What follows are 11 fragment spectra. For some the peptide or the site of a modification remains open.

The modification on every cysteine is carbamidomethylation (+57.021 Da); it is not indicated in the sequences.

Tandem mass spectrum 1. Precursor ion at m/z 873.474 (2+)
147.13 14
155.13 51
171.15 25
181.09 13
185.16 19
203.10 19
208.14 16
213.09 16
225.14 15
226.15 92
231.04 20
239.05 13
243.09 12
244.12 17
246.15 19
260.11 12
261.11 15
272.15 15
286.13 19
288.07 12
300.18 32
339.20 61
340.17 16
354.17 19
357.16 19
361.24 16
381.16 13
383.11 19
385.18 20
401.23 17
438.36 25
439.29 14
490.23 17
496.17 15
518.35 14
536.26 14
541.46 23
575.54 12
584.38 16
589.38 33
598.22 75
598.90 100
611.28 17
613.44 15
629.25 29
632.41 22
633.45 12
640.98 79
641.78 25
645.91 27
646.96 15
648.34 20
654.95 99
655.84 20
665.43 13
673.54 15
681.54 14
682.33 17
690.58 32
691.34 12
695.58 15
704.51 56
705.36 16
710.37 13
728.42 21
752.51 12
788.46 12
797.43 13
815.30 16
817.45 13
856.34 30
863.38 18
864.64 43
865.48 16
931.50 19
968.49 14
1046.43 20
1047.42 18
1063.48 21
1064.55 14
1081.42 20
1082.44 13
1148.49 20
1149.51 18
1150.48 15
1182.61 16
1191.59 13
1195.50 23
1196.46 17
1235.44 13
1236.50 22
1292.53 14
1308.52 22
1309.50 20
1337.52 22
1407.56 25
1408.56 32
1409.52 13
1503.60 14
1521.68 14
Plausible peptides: {"LGETYK[+8.0142]DHENIVIAK[+8.0142]": "high"}
Elemental formula: C65[13C]12H124N16[15N]4O25; Calculated mass: 1744.9330 Da; Protein match: Protein disulfide-isomerase (P4HB, P07237); Organism: Homo sapiens
Fragment assignments: 654.95 = b11++, 226.15 = y2, 598.22 = b10++, 339.20 = y3, 704.51 = b12++, 155.13 = y1, 864.64 = prec-H2O++, 300.18 = b3, 171.15 = b2, 438.36 = y4, 1195.50 = b10, 1063.48 = b9-H2O, 1046.43 = y9, 1081.42 = b9, 383.11 = b4-H2O, 931.50 = y8, 401.23 = b4, 682.33 = b6-H2O, 1196.46 = b10 isotope, 208.14 = y2-H2O, 1182.61 = y10, 815.30 = b7, 272.15 = a3, 673.54 = y11++, 1064.55 = b9-H2O isotope, 536.26 = a5, 665.43 = y6, 1082.44 = b9 isotope, 797.43 = b7-H2O, 788.46 = y13++

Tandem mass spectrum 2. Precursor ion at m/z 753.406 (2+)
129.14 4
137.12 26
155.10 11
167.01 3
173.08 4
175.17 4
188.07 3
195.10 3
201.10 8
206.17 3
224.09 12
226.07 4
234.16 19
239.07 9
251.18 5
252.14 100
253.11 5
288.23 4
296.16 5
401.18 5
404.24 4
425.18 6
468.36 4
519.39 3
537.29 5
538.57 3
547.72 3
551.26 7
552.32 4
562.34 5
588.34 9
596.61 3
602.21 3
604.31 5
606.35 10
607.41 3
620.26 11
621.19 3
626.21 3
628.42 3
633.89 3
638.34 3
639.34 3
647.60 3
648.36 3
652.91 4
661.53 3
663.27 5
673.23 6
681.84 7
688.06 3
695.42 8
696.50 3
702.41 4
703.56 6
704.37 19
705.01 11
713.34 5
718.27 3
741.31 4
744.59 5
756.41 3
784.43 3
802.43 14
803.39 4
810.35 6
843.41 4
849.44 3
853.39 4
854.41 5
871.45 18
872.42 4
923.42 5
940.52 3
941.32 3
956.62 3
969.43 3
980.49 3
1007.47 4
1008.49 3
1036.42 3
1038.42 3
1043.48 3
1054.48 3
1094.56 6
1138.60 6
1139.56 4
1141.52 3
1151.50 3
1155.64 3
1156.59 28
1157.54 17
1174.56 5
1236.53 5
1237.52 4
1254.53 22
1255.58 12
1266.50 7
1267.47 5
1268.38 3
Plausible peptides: {"ISLSK[+8.0142]S[+79.9663]PTK[+8.0142]TDPK[+8.0142]": "high"}
Elemental formula: C43[13C]18H109N10[15N]6O24P; Calculated mass: 1504.7964 Da; Protein match: DBIRD complex subunit ZNF326 (ZNF326, Q5BKZ1); Organism: Homo sapiens
Fragment assignments: 252.14 = y2, 1156.59 = b11-H3PO4, 137.12 = y1-H2O, 1254.53 = b11, 234.16 = y2-H2O, 871.45 = y8-H3PO4, 1157.54 = b11-H3PO4 isotope, 802.43 = y7, 1255.58 = b11 isotope, 155.10 = y1, 606.35 = b6-H3PO4, 201.10 = b2, 1094.56 = y10-H3PO4, 537.29 = b5, 604.31 = y5, 296.16 = b3-H2O, 1174.56 = y10-H2O, 401.18 = b4, 1236.53 = b11-H2O, 872.42 = y8-H3PO4 isotope, 468.36 = y4, 803.39 = y7 isotope, 173.08 = a2, 1007.47 = y9-H3PO4, 607.41 = b6-H3PO4 isotope, 969.43 = y8, 519.39 = b5-H2O, 940.52 = b9-H3PO4

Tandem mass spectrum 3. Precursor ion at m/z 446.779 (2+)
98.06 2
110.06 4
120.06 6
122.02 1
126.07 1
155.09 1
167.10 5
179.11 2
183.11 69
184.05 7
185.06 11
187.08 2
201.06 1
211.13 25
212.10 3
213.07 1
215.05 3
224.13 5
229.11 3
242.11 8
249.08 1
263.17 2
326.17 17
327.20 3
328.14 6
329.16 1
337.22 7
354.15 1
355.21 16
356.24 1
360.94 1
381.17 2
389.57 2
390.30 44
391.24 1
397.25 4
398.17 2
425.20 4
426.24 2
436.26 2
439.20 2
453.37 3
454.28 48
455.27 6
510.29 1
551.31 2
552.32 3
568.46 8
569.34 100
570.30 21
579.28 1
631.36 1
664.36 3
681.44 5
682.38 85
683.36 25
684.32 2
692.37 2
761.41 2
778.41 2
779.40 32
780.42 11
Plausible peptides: {"LPLDVLGR[+10.0083]": "high"}
Elemental formula: C34[13C]6H71N7[15N]4O11; Calculated mass: 891.5417 Da; Protein match: Epidermal growth factor receptor substrate 15-like 1 (EPS15L1, Q9UBC2); Organism: Homo sapiens
Fragment assignments: 569.34 = y5, 682.38 = y6, 183.11 = a2, 454.28 = y4, 390.30 = y7++, 779.40 = y7, 211.13 = b2, 683.36 = y6 isotope, 570.30 = y5 isotope, 355.21 = y3, 185.06 = y1, 780.42 = y7 isotope, 242.11 = y2, 337.22 = y3-H2O, 455.27 = y4 isotope, 224.13 = y2-H2O, 167.10 = y1-H2O, 552.32 = y5-NH3, 664.36 = y6-H2O, 356.24 = y3 isotope

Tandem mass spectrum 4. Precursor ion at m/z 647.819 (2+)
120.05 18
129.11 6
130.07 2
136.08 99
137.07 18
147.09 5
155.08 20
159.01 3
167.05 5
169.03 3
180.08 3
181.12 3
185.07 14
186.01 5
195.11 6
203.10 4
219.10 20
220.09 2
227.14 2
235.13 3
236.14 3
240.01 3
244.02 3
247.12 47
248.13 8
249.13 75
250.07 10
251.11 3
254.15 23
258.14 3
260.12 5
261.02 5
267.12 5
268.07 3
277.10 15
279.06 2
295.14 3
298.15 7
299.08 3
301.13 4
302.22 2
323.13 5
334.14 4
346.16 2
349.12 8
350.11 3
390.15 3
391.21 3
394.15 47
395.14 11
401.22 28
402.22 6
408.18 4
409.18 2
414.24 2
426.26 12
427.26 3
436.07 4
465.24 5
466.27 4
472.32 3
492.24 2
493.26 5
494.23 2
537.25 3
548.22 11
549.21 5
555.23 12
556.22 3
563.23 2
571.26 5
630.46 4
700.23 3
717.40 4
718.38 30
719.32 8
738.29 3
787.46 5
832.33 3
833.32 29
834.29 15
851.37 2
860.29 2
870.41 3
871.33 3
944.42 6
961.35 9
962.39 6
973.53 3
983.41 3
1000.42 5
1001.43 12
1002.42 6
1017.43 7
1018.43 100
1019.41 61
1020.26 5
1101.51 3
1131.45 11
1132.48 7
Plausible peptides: {"YLGQDYEQLR[+10.0083]": "high"}
Elemental formula: C51[13C]6H85N11[15N]4O19; Calculated mass: 1293.6229 Da; Protein match: Calpain-1 catalytic subunit (CAPN1, P07384); Organism: Homo sapiens
Fragment assignments: 1018.43 = y8, 249.13 = a2, 1019.41 = y8 isotope, 718.38 = y5, 833.32 = y6, 834.29 = y6 isotope, 277.10 = b2, 185.07 = y1, 555.23 = y4, 426.26 = y3, 1001.43 = y8-NH3, 1131.45 = y9, 961.35 = y7, 719.32 = y5 isotope, 1132.48 = y9 isotope, 298.15 = y2, 962.39 = y7 isotope, 944.42 = y7-NH3, 1002.42 = y8-NH3 isotope, 1000.42 = y8-H2O, 167.05 = y1-H2O, 334.14 = b3, 427.26 = y3 isotope, 556.22 = y4 isotope, 537.25 = y4-H2O, 851.37 = b7-H2O

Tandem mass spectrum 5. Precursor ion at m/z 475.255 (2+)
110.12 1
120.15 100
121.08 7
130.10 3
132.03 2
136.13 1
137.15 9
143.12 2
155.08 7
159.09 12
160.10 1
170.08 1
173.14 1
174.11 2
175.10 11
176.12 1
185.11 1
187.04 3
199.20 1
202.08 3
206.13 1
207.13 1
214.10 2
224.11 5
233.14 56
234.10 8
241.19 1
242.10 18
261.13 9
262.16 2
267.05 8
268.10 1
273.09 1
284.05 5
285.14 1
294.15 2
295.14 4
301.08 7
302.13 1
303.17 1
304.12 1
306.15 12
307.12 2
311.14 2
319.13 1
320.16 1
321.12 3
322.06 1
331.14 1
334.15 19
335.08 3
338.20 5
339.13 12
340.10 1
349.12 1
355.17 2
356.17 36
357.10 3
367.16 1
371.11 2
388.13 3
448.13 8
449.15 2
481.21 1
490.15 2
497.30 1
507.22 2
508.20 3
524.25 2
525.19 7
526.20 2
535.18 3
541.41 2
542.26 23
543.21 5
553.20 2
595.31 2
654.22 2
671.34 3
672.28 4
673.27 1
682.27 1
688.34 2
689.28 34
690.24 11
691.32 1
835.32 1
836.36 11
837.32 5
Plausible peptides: {"LFFWNSK[+8.0142]": "high"}
Elemental formula: C42[13C]6H64N8[15N]2O10; Calculated mass: 948.4949 Da; Protein match: Cytoplasmic aconitate hydratase (ACO1, P21399); Organism: Homo sapiens
Fragment assignments: 120.15 = F immonium, 233.14 = a2, 356.17 = y3, 689.28 = y5, 542.26 = y4, 242.10 = y2, 339.13 = y3-NH3, 159.09 = W immonium, 690.24 = y5 isotope, 836.36 = y6, 137.15 = y1-H2O, 261.13 = b2, 155.08 = y1, 525.19 = y4-NH3, 837.32 = y6 isotope, 224.11 = y2-H2O, 543.21 = y4 isotope, 338.20 = y3-H2O, 672.28 = y5-NH3, 671.34 = y5-H2O, 357.10 = y3 isotope, 524.25 = y4-H2O, 526.20 = y4-NH3 isotope, 673.27 = y5-NH3 isotope

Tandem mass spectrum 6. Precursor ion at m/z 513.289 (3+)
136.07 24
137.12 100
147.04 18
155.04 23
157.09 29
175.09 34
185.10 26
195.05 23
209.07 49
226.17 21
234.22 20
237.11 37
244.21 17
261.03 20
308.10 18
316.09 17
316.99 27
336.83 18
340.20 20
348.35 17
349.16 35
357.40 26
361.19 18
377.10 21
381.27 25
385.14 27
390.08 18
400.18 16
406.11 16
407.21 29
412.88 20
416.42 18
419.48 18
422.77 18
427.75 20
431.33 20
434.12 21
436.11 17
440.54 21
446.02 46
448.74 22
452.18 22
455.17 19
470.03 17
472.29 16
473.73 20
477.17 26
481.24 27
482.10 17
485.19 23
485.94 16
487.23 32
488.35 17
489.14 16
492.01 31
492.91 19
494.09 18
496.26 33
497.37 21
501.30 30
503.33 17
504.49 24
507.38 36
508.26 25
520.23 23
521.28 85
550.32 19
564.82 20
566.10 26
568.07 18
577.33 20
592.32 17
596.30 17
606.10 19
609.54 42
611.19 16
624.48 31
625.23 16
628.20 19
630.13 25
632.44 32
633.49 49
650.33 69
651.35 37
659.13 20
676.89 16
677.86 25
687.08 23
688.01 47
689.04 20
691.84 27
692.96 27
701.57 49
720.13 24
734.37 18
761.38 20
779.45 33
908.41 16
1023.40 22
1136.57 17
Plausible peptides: {"K[+8.0142]K[+8.0142]ELDEEESIR[+10.0083]K[+8.0142]": "high"}
Elemental formula: C39[13C]24H110N8[15N]10O24; Calculated mass: 1536.8449 Da; Protein match: KIF-binding protein (KIFBP, Q96EK5); Organism: Homo sapiens
Fragment assignments: 137.12 = b2++ or y1-H2O, 521.28 = y4, 650.33 = y5, 633.49 = y10++, 701.57 = y11++, 609.54 = b10++, 651.35 = y5 isotope, 507.38 = prec-H2O+++, 779.45 = y6, 155.04 = y1, 1023.40 = y8, 434.12 = y3, 390.08 = y6++, 1136.57 = y9, 503.33 = y4-H2O or y8-H2O++, 908.41 = y7

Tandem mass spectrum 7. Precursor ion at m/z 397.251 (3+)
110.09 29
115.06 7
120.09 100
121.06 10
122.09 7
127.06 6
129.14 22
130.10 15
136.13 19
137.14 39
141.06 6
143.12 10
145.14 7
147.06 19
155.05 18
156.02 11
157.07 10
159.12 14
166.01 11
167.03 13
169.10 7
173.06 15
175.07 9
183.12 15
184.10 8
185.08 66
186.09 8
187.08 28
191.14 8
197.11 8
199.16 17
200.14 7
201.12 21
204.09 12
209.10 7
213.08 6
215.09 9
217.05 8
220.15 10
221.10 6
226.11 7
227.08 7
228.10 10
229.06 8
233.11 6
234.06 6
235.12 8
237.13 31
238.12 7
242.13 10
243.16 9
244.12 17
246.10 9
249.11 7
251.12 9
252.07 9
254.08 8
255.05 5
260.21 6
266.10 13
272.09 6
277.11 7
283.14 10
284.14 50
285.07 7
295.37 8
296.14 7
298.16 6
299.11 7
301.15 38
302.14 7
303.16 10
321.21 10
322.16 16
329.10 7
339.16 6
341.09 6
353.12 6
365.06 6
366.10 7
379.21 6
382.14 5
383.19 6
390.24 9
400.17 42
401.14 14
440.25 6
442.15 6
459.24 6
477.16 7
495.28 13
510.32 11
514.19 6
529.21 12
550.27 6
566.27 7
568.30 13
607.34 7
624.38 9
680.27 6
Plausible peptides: no reliable match

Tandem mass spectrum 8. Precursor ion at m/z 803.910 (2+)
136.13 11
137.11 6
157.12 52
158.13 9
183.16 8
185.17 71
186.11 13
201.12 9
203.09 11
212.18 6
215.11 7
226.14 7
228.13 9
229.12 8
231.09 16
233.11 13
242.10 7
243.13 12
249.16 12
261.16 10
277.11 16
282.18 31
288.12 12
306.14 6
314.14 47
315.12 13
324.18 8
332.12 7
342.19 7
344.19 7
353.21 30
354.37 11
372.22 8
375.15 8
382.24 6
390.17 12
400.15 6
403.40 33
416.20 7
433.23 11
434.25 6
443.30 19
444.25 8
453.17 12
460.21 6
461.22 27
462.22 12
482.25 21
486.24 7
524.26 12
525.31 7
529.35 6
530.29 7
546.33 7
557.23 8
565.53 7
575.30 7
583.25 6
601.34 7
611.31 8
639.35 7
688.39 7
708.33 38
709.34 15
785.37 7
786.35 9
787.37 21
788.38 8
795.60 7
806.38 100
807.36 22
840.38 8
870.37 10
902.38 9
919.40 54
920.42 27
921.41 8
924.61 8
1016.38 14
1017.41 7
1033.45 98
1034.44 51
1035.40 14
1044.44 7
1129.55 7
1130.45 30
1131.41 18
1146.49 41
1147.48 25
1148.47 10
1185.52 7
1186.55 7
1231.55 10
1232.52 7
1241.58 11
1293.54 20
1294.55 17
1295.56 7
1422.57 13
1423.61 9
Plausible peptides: {"AIEFLNNPPEEAPR[+10.0083]": "high"}
Elemental formula: C65[13C]6H109N15[15N]4O23; Calculated mass: 1605.8026 Da; Protein match: La-related protein 7 (LARP7, Q4G0J3); Organism: Homo sapiens
Fragment assignments: 1033.45 = y9, 185.17 = y1 or b2, 919.40 = y8, 157.12 = a2, 1034.44 = y9 isotope, 314.14 = b3, 1146.49 = y10, 708.33 = y6, 403.40 = y7++, 282.18 = y2, 353.21 = y3, 920.42 = y8 isotope, 461.22 = b4, 1147.48 = y10 isotope, 482.25 = y4, 787.37 = y7-H2O, 1293.54 = y11, 443.30 = b4-H2O, 1294.55 = y11 isotope, 709.34 = y6 isotope, 1422.57 = y12 or b13, 433.23 = a4, 902.38 = y8-NH3, 611.31 = y5, 785.37 = b7-NH3, 1129.55 = y10-NH3, 688.39 = b6, 546.33 = a5, 460.21 = y8++

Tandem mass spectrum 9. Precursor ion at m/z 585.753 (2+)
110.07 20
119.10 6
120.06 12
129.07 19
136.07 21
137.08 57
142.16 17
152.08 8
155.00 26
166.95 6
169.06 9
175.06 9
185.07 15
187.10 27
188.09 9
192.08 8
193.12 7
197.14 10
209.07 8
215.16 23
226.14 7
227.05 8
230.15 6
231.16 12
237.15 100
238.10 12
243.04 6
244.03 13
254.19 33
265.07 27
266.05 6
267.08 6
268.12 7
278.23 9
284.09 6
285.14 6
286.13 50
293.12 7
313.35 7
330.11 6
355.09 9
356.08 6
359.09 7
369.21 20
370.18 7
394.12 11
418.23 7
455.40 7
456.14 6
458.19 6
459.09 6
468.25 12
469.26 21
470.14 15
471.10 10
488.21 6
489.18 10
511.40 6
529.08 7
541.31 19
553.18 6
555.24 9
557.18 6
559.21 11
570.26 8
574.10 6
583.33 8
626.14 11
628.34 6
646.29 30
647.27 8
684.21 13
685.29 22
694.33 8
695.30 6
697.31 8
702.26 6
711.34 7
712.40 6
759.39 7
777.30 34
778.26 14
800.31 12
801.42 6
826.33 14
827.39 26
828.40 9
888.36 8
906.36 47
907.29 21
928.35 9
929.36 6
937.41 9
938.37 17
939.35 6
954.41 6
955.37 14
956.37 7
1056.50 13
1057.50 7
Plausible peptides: {"TYEMSASDTR[+10.0083]": "high"}
Elemental formula: C40[13C]6H73N9[15N]4O20S; Calculated mass: 1169.4898 Da; Protein match: Differentially expressed in FDCP 6 homolog (DEF6, Q9H4E7); Organism: Homo sapiens
Fragment assignments: 237.15 = a2, 286.13 = y2, 906.36 = y8, 777.30 = y7, 646.29 = y6, 265.07 = b2, 136.07 = Y immonium, 907.29 = y8 isotope, 185.07 = y1, 778.26 = y7 isotope, 559.21 = y5, 394.12 = b3, 888.36 = y8-H2O, 647.27 = y6 isotope, 268.12 = y2-H2O, 759.39 = y7-H2O, 488.21 = y4, 628.34 = y6-H2O

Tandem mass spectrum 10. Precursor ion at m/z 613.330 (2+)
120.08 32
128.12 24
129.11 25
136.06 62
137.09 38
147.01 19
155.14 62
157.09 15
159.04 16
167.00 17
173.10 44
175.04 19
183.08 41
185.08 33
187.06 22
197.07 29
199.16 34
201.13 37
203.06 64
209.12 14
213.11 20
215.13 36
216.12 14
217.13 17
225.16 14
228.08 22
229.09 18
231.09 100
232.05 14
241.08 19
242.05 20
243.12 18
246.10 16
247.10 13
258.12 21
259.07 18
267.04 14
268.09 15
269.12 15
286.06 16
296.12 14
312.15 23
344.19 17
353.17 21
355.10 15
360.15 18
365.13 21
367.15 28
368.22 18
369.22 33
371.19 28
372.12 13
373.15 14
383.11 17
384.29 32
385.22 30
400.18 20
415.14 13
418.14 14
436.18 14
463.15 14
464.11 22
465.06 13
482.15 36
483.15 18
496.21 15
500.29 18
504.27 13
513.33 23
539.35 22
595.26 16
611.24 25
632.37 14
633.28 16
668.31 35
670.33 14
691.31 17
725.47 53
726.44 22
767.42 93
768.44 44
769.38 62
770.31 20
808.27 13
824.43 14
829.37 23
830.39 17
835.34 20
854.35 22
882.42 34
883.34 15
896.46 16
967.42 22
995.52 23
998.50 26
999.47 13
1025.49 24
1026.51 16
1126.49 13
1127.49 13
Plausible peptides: {"VMIITGPNMGGK[+8.0142]": "high"}
Elemental formula: C46[13C]6H92N12[15N]2O15S2; Calculated mass: 1224.6450 Da; Protein match: DNA mismatch repair protein Msh3 (MSH3, P20585); Organism: Homo sapiens
Fragment assignments: 231.09 = b2, 203.06 = a2, 155.14 = y1, 769.38 = y8, 668.31 = y7, 882.42 = y9, 611.24 = y6, 995.52 = y10, 400.18 = y4, 770.31 = y8 isotope, 213.11 = b2-H2O, 344.19 = b3, 496.21 = y5-H2O, 269.12 = y3, 883.34 = y9 isotope, 1126.49 = y11

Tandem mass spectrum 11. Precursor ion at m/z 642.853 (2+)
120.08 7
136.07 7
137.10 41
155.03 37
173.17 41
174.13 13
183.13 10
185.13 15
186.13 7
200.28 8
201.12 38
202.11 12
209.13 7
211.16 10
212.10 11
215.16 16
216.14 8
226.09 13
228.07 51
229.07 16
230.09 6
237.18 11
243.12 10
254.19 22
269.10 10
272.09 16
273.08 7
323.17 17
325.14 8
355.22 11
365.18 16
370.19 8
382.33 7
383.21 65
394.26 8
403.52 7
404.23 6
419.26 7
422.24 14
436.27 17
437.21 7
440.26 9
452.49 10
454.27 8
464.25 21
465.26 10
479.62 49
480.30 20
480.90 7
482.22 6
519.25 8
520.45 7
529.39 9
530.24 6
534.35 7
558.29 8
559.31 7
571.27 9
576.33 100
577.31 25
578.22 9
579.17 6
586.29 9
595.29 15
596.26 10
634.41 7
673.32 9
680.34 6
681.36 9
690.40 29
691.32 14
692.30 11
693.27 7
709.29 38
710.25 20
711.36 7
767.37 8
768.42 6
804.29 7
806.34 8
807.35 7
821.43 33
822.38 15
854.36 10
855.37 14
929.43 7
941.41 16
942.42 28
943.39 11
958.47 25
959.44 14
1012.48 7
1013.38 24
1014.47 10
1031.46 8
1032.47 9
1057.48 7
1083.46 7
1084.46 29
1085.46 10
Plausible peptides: {"LNVHMNPPQVK[+8.0142]": "high"}
Elemental formula: C50[13C]6H93N15[15N]2O15S; Calculated mass: 1283.6900 Da
Fragment assignments: 576.33 = y5, 228.07 = b2, 479.62 = y8++, 137.10 = y1-H2O, 709.29 = b6, 155.03 = y1, 821.43 = y7, 690.40 = y6, 958.47 = y8, 1013.38 = b9-H2O, 254.19 = y2, 464.25 = b4, 710.25 = b6 isotope, 436.27 = a4, 365.18 = y3-NH3, 941.41 = y8-NH3, 595.29 = b5, 822.38 = y7 isotope, 959.44 = y8 isotope, 237.18 = y2-NH3, 211.16 = b2-NH3, 529.39 = y9++, 681.36 = a6, 586.29 = y10++, 673.32 = y6-NH3, 806.34 = b7, 1031.46 = b9, 558.29 = y5-H2O, 1057.48 = y9, 382.33 = y3

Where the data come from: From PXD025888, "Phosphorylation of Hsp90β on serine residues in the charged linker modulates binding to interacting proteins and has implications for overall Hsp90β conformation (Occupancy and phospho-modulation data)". The specimen is from Homo sapiens. MS instrument: Orbitrap Fusion. The fragment scans are low resolution (about ±0.5 m/z).